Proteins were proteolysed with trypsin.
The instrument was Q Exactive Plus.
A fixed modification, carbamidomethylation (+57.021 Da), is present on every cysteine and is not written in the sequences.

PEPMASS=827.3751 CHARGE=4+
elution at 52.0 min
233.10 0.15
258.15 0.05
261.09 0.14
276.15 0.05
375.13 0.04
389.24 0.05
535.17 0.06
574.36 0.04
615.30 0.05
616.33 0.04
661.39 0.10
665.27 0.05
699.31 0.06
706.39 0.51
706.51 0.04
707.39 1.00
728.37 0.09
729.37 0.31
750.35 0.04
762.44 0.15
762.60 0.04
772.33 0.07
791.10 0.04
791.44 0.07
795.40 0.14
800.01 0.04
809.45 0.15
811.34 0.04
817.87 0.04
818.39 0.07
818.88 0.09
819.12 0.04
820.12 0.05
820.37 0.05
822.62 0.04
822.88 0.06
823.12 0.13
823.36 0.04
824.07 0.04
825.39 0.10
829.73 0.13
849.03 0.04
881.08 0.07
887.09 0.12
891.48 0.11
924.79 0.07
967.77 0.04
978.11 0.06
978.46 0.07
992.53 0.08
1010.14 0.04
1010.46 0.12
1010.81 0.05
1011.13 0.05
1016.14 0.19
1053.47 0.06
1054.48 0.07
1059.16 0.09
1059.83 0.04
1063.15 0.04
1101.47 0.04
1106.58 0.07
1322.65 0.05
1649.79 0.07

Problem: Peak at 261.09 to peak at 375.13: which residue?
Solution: The gap amounts to 114.04; the matching residue is asparagine (N) at residue mass 114.04.

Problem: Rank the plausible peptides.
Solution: {"MENCLGDSRHEAEKPETSENTETSGKIEK": "99%"}

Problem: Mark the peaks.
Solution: y27^3+ (1016.14); y7 (762.44); a2 (233.10); b2 (261.09); y22^3+ (829.73); precursor-17^4+ (823.12); y24^3+ (887.09); y8 (891.48); y15^2+ (825.39); y6 (661.39); y28^3+ (1059.16); y9 (992.53); y15 (1649.79); y10 (1106.58); b20^3+ (772.33); y25^3+ (924.79); y26^3+ (978.11); b4 (535.17); precursor-18^4+ (822.88); b27^3+ (1011.13); y3 (389.24); y12 (1322.65); b11^2+ (665.27); y2 (276.15); y2-18 (258.15); b3 (375.13); b22^3+ (849.03); y5 (574.36)

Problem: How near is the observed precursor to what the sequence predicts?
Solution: m/z (calc) = 827.3767; error = -1.9 ppm.